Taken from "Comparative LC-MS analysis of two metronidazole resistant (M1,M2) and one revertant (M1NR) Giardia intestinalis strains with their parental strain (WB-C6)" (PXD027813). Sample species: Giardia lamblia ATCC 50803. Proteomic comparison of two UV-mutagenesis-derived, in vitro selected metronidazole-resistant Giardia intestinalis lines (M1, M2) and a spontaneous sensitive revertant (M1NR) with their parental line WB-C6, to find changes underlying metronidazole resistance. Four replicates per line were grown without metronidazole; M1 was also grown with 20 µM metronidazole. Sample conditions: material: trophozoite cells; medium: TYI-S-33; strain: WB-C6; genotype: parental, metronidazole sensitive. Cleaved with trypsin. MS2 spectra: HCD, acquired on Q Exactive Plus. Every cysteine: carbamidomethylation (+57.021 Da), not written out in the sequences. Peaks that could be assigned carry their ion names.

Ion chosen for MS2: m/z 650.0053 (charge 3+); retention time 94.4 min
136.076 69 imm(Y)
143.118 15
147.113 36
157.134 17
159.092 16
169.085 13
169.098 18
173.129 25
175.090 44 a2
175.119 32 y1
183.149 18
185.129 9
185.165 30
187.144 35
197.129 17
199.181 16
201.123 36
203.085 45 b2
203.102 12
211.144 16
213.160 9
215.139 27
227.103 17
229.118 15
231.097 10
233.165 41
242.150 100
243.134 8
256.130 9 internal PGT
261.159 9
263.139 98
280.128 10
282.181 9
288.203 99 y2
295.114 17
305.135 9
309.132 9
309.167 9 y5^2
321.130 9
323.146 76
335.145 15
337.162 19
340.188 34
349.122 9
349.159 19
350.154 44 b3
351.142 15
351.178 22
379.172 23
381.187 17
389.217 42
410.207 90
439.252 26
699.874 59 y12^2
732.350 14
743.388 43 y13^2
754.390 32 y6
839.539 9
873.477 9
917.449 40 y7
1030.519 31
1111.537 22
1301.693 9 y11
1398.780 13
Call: MAFISPGTLLYHDVDLR
Confidence: secure, 99%
Mods: none; Monoisotopic mass: 1946.9924 Da; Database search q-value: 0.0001; Protein match: Uncharacterized protein (GL50803_008854, A8BCE6); Residues: 64-80